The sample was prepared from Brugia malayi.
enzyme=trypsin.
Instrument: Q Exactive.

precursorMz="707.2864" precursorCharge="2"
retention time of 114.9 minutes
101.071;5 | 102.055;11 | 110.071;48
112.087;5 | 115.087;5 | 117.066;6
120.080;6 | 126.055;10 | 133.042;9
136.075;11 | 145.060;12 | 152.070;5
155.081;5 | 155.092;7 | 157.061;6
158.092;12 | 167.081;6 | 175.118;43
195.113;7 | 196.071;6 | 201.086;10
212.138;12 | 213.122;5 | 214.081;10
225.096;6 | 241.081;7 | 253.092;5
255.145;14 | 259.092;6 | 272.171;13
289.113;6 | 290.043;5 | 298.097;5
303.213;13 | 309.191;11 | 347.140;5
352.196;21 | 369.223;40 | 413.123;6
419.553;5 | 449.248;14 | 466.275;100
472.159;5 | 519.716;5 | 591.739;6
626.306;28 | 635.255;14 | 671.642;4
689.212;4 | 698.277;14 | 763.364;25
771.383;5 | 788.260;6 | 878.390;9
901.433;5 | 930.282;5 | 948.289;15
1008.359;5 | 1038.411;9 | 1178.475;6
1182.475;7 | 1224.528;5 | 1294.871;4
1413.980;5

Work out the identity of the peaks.
| m/z | ion |
|---|---|
| 110.071 | immonium H |
| 112.087 | immonium R-NH3 |
| 117.066 | a2 |
| 133.042 | immonium C(cam) |
| 145.060 | b2 |
| 158.092 | y1-NH3 |
| 175.118 | y1 |
| 195.113 | int. PP |
| 214.081 | b3-H2O |
| 225.096 | int. DH-CO |
| 253.092 | int. DH |
| 255.145 | y2-NH3 |
| 272.171 | y2 |
| 289.113 | b4 |
| 298.097 | int. HC(cam) |
| 352.196 | y3-NH3 |
| 369.223 | y3 |
| 413.123 | int. C(cam)DH |
| 449.248 | y4-NH3 |
| 466.275 | y4 |
| 519.716 | y8++ |
| 591.739 | y10++ |
| 626.306 | y5 |
| 635.255 | y11++ |
| 698.277 | precursor-H2O++ |
| 763.364 | y6 |
| 788.260 | b8 |
| 878.390 | y7 |
| 930.282 | b9-H2O |
| 948.289 | b9 |
| 1038.411 | y8 |
| 1182.475 | y10 |

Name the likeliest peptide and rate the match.
GSSGSC(cam)DHC(cam)PPPR [almost certain]

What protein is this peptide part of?
Cuticular collagen Bmcol-2 (Bm8444, A0A4E9F226), residues 318 to 330; the same sequence is also encoded elsewhere (other genes: 1).

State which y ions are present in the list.
y1, y2, y3, y4, y5, y6, y7, y8, y10 and y11.